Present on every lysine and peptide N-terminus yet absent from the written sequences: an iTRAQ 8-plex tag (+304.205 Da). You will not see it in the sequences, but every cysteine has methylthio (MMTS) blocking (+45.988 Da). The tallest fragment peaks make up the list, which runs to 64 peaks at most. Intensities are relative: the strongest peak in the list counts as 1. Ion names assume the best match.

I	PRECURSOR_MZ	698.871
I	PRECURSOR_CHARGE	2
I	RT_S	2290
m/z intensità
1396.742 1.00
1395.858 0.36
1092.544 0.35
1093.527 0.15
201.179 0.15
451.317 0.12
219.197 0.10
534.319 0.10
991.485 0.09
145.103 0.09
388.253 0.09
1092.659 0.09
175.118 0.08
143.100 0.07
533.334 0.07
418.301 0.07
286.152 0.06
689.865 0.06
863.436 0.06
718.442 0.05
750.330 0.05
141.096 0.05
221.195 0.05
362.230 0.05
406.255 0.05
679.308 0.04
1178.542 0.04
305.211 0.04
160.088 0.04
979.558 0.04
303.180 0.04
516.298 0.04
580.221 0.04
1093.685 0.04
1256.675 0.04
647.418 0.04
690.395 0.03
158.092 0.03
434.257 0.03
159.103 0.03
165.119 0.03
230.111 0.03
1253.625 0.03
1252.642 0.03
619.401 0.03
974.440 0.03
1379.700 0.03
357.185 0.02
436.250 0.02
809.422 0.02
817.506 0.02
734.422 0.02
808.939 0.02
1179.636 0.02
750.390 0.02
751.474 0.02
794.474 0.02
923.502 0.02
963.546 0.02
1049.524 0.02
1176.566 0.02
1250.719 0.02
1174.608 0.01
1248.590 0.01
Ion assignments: 158.092: y(1)-NH3, 175.118: y(1), 286.152: y(2)-NH3, 303.180: y(2), 305.211: whole tag, 406.255: b(1), 516.298: b(2)-H2O, 534.319: b(2), 619.401: a(3), 679.308: y(5), 689.865: prec-H2O^2, 718.442: b(4), 750.330: y(6), 817.506: b(5), 863.436: y(7), 974.440: y(8)-NH3, 991.485: y(8), 1396.742: prec
Sequence: TQLAVCQQR
Match confidence: 99%
Elemental formula: C50[13C]7H101N18[15N]O17S2
Calculated monoisotopic mass: 1395.7269 Da
Matched intensity: 41%
Backbone bonds with an ion: 7 of 8
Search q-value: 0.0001
Protein: Peptidyl-prolyl cis-trans isomerase FKBP4 (FKBP4, Q02790)
Location: 391-399
Organism: Homo sapiens
Measured neutral mass: 1395.727 Da

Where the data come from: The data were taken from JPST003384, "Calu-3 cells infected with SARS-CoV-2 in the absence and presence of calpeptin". Organism: Homo sapiens. Recorded for this sample: strain: Calu-3; material: cells. Digest: trypsin. The data come from TripleTOF 5600.